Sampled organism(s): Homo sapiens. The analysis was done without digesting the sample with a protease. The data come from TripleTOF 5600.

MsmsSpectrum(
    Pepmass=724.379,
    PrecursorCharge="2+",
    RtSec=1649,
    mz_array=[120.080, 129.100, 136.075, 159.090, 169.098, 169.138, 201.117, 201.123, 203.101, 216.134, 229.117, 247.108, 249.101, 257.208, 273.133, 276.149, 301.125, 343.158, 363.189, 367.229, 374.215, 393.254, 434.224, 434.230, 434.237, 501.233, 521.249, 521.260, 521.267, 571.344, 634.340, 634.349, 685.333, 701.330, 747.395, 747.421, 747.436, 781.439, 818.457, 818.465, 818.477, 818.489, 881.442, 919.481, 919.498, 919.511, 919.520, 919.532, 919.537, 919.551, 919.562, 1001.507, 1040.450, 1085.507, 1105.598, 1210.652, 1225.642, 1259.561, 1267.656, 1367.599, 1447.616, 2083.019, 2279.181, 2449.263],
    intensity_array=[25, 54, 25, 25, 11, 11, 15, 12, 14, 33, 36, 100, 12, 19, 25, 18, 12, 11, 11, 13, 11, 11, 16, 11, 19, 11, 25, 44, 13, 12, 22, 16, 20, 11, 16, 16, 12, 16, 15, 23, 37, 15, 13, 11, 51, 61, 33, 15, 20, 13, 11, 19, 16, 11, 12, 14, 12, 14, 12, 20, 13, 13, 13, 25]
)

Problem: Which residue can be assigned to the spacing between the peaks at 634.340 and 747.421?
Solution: The spacing of 113.081 matches leucine or isoleucine (L/I), whose residue mass is 113.084.

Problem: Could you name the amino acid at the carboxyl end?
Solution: It is glutamate (E).

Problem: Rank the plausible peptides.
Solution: {"LDNWTALISASKE": "high"}

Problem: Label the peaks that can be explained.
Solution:
159.090	imm W
201.123	a2
229.117	b2
276.149	y2
343.158	b3
363.189	y3
374.215	y7^2
434.224	y4
521.260	y5
634.340	y6
701.330	b6
747.421	y7
818.465	y8
919.511	y9
1105.598	y10

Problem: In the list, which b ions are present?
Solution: b2, b3 and b6.

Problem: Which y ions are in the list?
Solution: y2, y3, y4, y5, y6, y7, y8, y9 and y10.

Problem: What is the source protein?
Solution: Kinase D-interacting substrate of 220 kDa (KIDINS220, Q9ULH0), residues 69 to 81.